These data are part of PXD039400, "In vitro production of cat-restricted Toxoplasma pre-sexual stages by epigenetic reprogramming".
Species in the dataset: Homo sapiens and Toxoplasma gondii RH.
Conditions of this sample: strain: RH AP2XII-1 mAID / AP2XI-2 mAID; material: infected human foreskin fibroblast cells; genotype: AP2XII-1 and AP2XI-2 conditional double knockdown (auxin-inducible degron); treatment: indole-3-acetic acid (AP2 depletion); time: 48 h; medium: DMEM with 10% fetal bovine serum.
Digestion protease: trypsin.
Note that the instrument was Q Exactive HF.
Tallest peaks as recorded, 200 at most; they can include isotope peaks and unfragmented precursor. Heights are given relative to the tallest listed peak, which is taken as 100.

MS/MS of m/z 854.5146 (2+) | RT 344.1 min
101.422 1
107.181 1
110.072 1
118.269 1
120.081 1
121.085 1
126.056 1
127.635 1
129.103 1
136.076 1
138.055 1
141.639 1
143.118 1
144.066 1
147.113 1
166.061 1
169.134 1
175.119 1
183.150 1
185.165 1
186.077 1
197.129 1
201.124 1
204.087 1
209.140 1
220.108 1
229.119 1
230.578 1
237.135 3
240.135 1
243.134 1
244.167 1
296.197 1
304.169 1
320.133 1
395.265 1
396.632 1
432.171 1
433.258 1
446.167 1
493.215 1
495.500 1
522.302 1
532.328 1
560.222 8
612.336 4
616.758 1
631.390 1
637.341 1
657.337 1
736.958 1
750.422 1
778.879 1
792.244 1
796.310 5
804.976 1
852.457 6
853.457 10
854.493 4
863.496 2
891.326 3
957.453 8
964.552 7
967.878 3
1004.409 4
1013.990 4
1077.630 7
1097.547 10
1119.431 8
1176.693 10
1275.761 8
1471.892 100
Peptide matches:
1) VHPVVVLTILDAYLR | high
Modifications: none; Monoisotopic mass: 1707.0083 Da; Precursor error: +3.7 ppm; Share of listed intensity explained: 62%; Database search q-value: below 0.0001; Source protein: Eukaryotic translation initiation factor 3 subunit 5, putative (BN1205_068970, B9PN38); Protein positions: 34-48; Measured neutral mass: 1707.015 Da; Residues whose order the peaks leave open: P3-V4, A12-L14
Peak identities:
y1	175.119
y4	522.302
y5	637.341
y6	750.422
y7	863.496
y8	964.552
y9	1077.630
y10	1176.693
y11	1275.761
y13	1471.892
y14^2	804.976
b2	237.135
b4	433.258
b5	532.328
b6	631.390
a2	209.140
internal PV-CO	169.134
internal PV	197.129
internal LD-CO	201.124
internal LD	229.119
internal PVV	296.197
internal PVVV	395.265
Imm-H	110.072
Imm-Y	136.076